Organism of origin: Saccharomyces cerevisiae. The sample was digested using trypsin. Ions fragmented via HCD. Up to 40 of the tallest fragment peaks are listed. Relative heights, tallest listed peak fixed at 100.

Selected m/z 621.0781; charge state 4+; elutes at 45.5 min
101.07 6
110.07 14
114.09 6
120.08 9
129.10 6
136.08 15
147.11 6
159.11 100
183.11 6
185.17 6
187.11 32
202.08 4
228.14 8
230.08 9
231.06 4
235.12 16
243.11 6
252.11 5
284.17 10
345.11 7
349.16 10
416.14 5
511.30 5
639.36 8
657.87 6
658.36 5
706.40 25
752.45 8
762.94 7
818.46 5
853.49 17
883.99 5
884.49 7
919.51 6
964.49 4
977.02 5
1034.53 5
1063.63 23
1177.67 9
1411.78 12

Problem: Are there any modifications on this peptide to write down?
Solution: No reportable modification.

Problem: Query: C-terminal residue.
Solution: Lysine, symbol K.

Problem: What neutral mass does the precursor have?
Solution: Multiplying (m/z − 1.00728) by 4 gives a neutral mass of 2480.283 Da.

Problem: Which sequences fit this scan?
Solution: SVINDDANQLPHNPLTLQNLHK
Match confidence: confident

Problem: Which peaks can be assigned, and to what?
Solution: 101.07 [imm. Q], 110.07 [imm. H], 129.10 [y1-H2O], 147.11 [y1], 159.11 [a2], 187.11 [b2], 202.08 [int. ND-CO], 228.14 [int. IN], 230.08 [int. ND], 231.06 [int. DD], 235.12 [int. PH], 243.11 [int. NQ], 252.11 [int. HN], 284.17 [y2], 345.11 [int. NDD], 349.16 [int. PHN], 416.14 [int. NDDA], 511.30 [y4], 639.36 [y5], 657.87 [y11++], 706.40 [y12++], 752.45 [y6], 762.94 [y13++], 818.46 [y14-NH3++], 853.49 [y7], 883.99 [y15++], 884.49 [y15++ isotope], 919.51 [y16++], 977.02 [y17++], 1034.53 [y18++], 1063.63 [y9], 1177.67 [y10], 1411.78 [y12]

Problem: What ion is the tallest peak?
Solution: m/z 159.11 is a2: the first 2 residues (SV), charge 1+, minus CO.

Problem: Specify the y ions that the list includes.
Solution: y1, y2, y4, y5, y6, y7, y9, y10, y11, y12, y13, y15, y16, y17 and y18.

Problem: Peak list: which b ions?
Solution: b2.

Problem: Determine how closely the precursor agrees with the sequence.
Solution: Compared with the calculated m/z (621.0766), the error amounts to +2.5 ppm.